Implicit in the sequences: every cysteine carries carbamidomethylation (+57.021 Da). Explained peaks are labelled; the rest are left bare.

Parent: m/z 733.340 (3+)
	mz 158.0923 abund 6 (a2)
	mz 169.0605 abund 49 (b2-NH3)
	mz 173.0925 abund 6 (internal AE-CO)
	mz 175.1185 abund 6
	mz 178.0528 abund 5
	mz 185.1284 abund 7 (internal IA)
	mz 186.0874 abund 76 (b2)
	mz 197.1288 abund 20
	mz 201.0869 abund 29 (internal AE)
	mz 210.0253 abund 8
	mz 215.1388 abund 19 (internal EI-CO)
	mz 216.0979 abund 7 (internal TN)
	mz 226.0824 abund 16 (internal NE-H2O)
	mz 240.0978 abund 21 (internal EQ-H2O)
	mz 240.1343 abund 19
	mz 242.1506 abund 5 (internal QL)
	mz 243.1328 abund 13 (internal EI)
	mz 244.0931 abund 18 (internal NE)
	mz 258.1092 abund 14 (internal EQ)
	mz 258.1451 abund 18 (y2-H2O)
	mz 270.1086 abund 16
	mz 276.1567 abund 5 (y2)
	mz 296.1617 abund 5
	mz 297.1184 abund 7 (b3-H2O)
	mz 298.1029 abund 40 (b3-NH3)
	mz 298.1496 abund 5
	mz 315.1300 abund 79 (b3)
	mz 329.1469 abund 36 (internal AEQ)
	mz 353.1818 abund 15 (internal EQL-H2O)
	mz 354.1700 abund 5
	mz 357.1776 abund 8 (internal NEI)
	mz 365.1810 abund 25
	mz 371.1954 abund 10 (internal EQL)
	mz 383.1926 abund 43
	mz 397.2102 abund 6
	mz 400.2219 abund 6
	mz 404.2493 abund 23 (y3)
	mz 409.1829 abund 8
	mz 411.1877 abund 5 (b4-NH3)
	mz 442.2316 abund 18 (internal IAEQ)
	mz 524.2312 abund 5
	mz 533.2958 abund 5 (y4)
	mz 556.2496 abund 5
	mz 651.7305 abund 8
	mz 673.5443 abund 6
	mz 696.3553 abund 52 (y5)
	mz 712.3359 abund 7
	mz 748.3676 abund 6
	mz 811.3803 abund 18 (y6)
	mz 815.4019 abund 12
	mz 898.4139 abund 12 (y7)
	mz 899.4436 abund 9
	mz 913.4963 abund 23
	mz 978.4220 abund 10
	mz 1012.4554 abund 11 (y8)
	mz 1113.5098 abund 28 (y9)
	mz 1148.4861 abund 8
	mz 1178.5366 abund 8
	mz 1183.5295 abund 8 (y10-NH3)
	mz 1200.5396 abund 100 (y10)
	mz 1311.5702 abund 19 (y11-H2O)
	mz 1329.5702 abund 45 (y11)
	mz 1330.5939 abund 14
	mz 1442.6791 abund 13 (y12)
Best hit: ANEIAEQLESTNSDYEKEK (0.99)
Modifications: none | Explained intensity: 74% | Cleavages seen: 13 of 18 | Precursor neutral mass: 2196.998 Da | Residues whose order the peaks leave open: A1-N2, I4-Q7, E18-K19

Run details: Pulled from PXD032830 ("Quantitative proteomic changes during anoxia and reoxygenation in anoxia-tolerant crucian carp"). Tissue lysis, acetone precipitation, reduction and alkylation, trypsin digestion, ZipTip C18 cleanup; nano-LC on a 50 cm PepMap C18 column with a Q Exactive, data-dependent top-10 HCD, label-free quantification. Recorded for this sample: organism: Carassius carassius. Proteolysis: trypsin. Spectrometer: Q Exactive.